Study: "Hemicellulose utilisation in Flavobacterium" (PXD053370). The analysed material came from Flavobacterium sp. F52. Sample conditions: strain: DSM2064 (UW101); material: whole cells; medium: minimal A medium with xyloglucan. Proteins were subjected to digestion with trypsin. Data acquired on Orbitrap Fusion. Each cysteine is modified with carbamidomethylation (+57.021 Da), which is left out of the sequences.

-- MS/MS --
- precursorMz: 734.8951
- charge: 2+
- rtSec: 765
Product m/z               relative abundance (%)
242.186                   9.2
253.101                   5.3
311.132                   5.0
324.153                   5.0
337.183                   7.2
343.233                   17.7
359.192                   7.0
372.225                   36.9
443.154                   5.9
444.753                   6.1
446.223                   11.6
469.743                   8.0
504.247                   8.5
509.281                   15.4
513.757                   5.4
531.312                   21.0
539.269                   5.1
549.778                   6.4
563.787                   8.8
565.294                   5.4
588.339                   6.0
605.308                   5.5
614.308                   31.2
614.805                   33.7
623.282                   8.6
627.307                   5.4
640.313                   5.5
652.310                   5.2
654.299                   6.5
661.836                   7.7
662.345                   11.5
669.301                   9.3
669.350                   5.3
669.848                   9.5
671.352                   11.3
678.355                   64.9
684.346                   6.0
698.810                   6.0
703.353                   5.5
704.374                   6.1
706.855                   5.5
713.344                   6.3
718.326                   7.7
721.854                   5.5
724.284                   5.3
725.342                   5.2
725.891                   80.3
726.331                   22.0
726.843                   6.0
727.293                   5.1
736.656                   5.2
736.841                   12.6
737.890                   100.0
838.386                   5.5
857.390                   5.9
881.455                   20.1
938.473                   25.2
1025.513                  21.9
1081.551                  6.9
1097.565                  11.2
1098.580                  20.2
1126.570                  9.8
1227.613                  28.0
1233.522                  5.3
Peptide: IKTTSGPQFHPQK
Confidence: 99%
PTMs: none | Mass error: -5.3 ppm | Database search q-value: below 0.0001 | Stretches of unproven order: P7-F9, P11-Q12
Interpreted peaks: 372.225 [y3], 509.281 [y4], 881.455 [y7], 938.473 [y8], 469.743 [y8++], 1025.513 [y9], 1126.570 [y10], 563.787 [y10++], 1227.613 [y11], 614.308 [y11++], 678.355 [y12++], 242.186 [b2], 343.233 [b3], 531.312 [b5], 588.339 [b6], 1097.565 [b10], 661.836 [b12++], 504.247 [y9-H2O++], 605.308 [y11-H2O++], 669.350 [y12-H2O++], 669.848 [y12-NH3++], 725.891 [p-H2O++], 614.805 [y11++ M+1]